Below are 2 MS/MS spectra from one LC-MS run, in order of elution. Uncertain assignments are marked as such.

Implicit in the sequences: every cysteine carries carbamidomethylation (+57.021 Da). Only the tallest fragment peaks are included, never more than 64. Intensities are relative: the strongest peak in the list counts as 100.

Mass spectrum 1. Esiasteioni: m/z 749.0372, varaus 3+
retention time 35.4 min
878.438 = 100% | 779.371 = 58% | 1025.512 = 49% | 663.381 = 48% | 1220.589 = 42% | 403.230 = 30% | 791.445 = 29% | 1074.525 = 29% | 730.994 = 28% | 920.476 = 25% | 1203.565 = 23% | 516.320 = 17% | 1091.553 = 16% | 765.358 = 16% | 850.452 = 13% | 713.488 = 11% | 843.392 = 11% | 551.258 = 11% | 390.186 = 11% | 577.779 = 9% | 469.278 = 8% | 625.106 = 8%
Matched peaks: no ion series assigned
Suggested sequence: no confident match

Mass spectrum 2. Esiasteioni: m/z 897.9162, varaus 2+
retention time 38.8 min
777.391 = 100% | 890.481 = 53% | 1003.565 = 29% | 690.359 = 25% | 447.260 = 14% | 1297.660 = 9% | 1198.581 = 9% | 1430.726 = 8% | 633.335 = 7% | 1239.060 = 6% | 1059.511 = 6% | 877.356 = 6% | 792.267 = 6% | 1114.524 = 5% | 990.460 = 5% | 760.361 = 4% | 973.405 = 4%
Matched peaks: no ion series assigned
Suggested sequence: no peptide assigned

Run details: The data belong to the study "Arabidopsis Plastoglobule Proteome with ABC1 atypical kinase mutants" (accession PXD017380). Sample: Arabidopsis thaliana. The study asks how loss of ABC1 atypical kinases changes the protein composition of chloroplast plastoglobules and thylakoids in Arabidopsis. Wild type and null mutants abc1k1, abc1k3 and abc1k6 were grown on soil, and plastoglobule and thylakoid proteins were separated on two gels (biological replicates). Each lane was cut into gel slices and analysed by label-free LC-MS/MS. Conditions of this sample: strain: Col-0; time: 2.5 weeks growth; medium: soil, 16 hour photoperiod. For digestion, trypsin was used. MS used: Q Exactive.